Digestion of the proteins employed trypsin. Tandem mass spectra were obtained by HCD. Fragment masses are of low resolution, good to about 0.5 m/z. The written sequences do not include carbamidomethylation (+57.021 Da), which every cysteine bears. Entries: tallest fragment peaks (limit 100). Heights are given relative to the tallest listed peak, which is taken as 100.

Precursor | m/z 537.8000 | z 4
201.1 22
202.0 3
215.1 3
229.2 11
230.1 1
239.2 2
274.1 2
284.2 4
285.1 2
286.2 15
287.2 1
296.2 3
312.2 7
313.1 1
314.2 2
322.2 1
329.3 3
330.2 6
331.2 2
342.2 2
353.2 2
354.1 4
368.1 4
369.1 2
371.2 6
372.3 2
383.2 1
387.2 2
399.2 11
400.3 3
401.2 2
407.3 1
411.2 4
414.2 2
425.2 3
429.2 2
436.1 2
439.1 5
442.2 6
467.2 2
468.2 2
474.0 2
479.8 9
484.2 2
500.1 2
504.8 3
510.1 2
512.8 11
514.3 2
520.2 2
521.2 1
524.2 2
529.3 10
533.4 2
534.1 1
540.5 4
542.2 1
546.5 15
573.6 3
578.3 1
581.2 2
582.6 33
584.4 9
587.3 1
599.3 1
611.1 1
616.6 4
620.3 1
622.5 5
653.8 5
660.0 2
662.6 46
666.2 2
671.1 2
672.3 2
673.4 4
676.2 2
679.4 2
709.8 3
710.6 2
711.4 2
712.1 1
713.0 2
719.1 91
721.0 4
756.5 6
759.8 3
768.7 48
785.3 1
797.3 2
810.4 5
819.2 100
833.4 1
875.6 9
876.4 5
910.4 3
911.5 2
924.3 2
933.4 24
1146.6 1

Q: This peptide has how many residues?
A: 19 residues long.

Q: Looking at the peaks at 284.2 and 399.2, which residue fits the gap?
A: Gap 115.0: aspartate (D), residue mass 115.0.

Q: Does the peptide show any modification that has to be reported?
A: No, there is none to report.

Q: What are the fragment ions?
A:
y3 +PVR	371.2
y5 +SA	529.3
y8 +PFH	910.4
y10++ +PR	582.6
y11++ +C	662.6
y12++ +I	719.1
y12+++	479.8
y13++ +V	768.7
y13+++	512.8
y14++ +T	819.2
y14+++	546.5
y15++ +I	875.6
y15+++	584.4
y16++ +D	933.4
b3 +LGL	284.2
b4 +D	399.2
y3-H2O	353.2
y3 M+1	372.3
b4 M+1	400.3
y8 M+1	911.5

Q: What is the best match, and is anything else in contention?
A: {"LGLDITVICPRPFHSAPVR": "99%"}

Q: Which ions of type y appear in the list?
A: y3, y5, y8, y10, y11, y12, y13, y14, y15 and y16.

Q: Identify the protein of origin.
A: Putative teichuronic acid biosynthesis glycosyltransferase TuaC (tuaC, O32272), residues 32 to 50.

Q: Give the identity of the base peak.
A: The ion observed at m/z 819.2 is y14++. It represents the last 14 residues (TVICPRPFHSAPVR), charge 2+.